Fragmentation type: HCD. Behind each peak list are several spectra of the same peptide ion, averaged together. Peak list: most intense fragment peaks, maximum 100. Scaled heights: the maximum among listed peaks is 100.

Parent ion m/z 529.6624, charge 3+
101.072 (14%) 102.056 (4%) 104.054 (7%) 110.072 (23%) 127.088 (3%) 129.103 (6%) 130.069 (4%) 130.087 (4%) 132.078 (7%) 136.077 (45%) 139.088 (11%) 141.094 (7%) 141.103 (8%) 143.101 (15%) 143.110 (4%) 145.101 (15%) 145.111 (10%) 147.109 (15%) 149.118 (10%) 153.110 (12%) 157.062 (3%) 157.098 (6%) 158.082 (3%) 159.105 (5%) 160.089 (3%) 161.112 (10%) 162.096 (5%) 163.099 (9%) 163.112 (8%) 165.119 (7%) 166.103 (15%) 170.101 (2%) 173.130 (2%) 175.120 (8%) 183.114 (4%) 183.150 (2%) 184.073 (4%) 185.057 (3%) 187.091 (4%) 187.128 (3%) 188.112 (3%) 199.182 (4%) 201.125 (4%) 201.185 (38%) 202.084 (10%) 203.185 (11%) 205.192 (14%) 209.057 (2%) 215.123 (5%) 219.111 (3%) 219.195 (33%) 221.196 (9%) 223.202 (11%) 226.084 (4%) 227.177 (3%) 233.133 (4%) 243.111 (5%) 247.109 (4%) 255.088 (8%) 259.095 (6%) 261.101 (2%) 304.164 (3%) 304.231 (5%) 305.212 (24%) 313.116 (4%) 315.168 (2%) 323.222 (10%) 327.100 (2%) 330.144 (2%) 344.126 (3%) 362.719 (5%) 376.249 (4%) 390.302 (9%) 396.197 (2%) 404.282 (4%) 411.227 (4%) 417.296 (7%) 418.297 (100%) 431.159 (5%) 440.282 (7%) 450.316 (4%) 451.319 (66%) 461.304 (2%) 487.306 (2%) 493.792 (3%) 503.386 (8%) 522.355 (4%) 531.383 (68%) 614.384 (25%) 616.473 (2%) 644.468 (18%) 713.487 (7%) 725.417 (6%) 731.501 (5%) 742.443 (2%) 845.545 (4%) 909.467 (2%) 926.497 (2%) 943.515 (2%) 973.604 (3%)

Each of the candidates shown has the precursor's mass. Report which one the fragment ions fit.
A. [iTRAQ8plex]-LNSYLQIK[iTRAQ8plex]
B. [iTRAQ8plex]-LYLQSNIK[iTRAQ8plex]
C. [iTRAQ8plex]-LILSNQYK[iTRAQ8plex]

Best fit: C

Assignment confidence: 99%
Assignments: y1 (451.319), y2 (614.384), y3 (742.443), y5 (943.515), b1 (418.297), b2 (531.383), b3 (644.468), b4 (731.501), b5 (845.545), b6 (973.604), y3-NH3 (725.417), y5-NH3 (926.497), b4-H2O (713.487), a1 (390.302), a2 (503.386), a3 (616.473), int LSN (315.168), int SNQ (330.144), imm(Q) (101.072), imm(Y) (136.077), intact tag (305.212)